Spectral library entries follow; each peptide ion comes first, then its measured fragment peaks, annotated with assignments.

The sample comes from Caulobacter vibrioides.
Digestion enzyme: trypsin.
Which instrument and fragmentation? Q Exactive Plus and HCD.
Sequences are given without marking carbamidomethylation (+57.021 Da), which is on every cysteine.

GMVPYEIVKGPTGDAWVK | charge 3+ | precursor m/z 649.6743
<peaks>
136.076/0.08 = imm. Y
147.113/0.23 = y1
159.092/0.28 = imm. W
161.074/0.52 = a2
169.135/0.06 = int. VP-CO
189.069/1.00 = b2
197.128/0.07 = int. VP
215.138/0.08
228.169/0.08 = y2-H2O
228.354/0.06
228.373/0.06
233.129/0.53 = int. PY-CO
243.114/0.11
243.136/0.06
246.181/0.24 = y2
261.122/0.42 = int. PY
288.136/0.07 = b3
293.112/0.08 = int. YE
390.166/0.59 = int. PYE
406.195/0.18 = int. YEI
475.253/0.08
503.242/0.33
529.784/0.08 = y10 2+
553.962/0.19 = y15 3+
554.295/0.25 = y15 3+ isotope
602.314/0.10 = int. PYEIV
691.381/0.07 = y13-H2O 2+
700.384/0.19 = y13 2+
781.912/0.11 = y14 2+
782.414/0.21
830.444/0.40 = y15 2+
830.936/0.21
873.442/0.18 = y8
912.456/0.06 = y9-H2O
930.470/0.72 = y9
1058.557/0.33 = y10
1157.634/0.09 = y11
1230.610/0.06
</peaks>
Confidence in the match: 0.99

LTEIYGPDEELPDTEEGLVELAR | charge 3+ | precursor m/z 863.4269
<peaks>
185.092/0.12 = int. PD-CO
197.128/0.21 = b2-H2O
213.087/0.44 = int. PD
215.139/0.16 = b2
231.097/0.16 = int. TE
243.134/0.05 = int. EI
246.156/0.15 = y2
259.092/0.05 = int. EE
270.108/0.13 = int. GPD
296.124/0.14 = int. PDT-H2O
314.135/0.18 = int. PDT
326.171/0.31 = b3-H2O
342.130/0.12 = int. PDE
344.181/0.36 = b3
359.240/0.24 = y3
360.139/0.05 = int. TEE
381.139/0.06
399.150/0.13 = int. GPDE
425.166/0.10
429.270/0.09 = a4
433.171/0.07 = int. YGPD
443.177/0.15 = int. PDTE
457.266/0.14 = b4
471.171/0.14 = int. PDEE
488.282/0.41 = y4
489.292/0.06
507.245/0.08 = int. TEIY
510.183/0.08
528.190/0.13
544.215/0.05
546.256/0.05
554.208/0.05
562.215/0.05
572.220/0.13 = int. PDTEE
584.252/0.10 = int. PDEEL
587.351/0.49 = y5
620.328/0.08 = b5
623.266/0.05
629.233/0.10
641.278/0.16
655.832/0.18 = y12-H2O 2+
664.837/0.31 = y12 2+
691.253/0.10
700.433/0.16 = y6
721.376/0.05 = y13 2+
742.322/0.06
757.456/0.78 = y7
776.348/0.05
786.329/0.06
804.335/0.13
886.498/0.57 = y8
1015.543/0.25 = y9
1016.579/0.07
1034.428/0.05
1116.588/0.31 = y10
1129.504/0.11 = b10-H2O
1147.515/0.18 = b10
1213.590/0.05
1231.615/0.22 = y11
1242.582/0.07 = b11-H2O
1260.610/0.08
1261.595/0.05
1310.660/0.16 = y12-H2O
1328.669/1.00 = y12
</peaks>
Confidence in the match: 0.99

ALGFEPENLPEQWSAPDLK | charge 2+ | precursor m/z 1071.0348
<peaks>
147.113/0.04 = y1
157.133/0.13 = a2
177.102/0.18 = int. GF-CO
185.128/0.21 = b2
205.097/0.19 = int. GF
227.102/0.08 = int. EP
228.196/0.05
242.149/0.22 = b3
260.197/0.31 = y2
277.118/0.07 = int. FE
326.170/0.06 = int. PDL
334.141/0.12 = int. GFE
341.144/0.20 = int. PEN
355.162/0.05 = int. PEQ
361.223/0.23 = a4
389.221/0.06 = b4
405.176/0.16
426.233/0.12
454.229/0.21 = int. PENL
472.276/0.50 = y4
518.262/0.07 = b5
525.261/0.04
541.239/0.05 = int. PEQW
543.312/0.14 = y5
565.264/0.07
629.365/0.06
630.349/0.21 = y6
681.297/0.05
699.305/0.07 = int. PEQWSA
812.404/0.14 = y14 2+
816.424/0.15 = y7
926.464/0.05 = y8-H2O
971.478/0.07 = b9
1152.533/0.06
1170.579/1.00 = y10
1283.653/0.07 = y11
1284.673/0.06
1397.693/0.07 = y12
1623.809/0.61 = y14
</peaks>
Confidence in the match: 0.99